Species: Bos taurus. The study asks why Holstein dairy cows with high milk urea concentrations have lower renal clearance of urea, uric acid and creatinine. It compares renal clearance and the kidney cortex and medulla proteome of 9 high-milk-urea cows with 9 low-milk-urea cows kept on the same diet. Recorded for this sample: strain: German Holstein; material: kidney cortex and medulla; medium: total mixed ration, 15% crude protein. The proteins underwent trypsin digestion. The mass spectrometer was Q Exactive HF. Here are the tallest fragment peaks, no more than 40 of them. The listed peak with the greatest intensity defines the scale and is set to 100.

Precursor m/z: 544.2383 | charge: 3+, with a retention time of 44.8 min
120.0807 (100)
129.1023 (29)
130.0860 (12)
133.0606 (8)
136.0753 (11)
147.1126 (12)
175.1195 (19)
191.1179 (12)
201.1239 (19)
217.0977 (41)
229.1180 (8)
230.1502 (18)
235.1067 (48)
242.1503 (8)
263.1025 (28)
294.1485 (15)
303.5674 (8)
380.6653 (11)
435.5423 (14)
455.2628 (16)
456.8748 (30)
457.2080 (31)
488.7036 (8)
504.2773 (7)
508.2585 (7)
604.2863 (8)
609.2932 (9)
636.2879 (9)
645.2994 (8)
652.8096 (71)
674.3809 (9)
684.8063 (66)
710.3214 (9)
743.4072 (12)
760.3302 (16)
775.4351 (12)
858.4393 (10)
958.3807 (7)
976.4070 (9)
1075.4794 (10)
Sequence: FDPERFDDESVM(+15.99)K
Confidence: 0.99
Monoisotopic mass: 1629.6981 Da | Error: -3.1 ppm | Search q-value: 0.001 | Residues the ladder does not order: F1-D2, E4-R5, F6-D8, E9-V11
Peak assignments:
| m/z | ion |
|---|---|
| 120.08 | immonium F |
| 129.10 | y1-H2O |
| 130.09 | y1-NH3 |
| 147.11 | y1 |
| 230.15 | y2-CH4SO |
| 235.11 | a2 |
| 263.10 | b2 |
| 294.15 | y2 |
| 456.87 | y11^3+ |
| 457.21 | y11^3+ isotope |
| 604.29 | y10-CH4SO^2+ |
| 609.29 | y5 |
| 636.29 | y10^2+ |
| 645.30 | b5 |
| 652.81 | y11-CH4SO^2+ |
| 684.81 | y11^2+ |
| 760.33 | int PERFDD |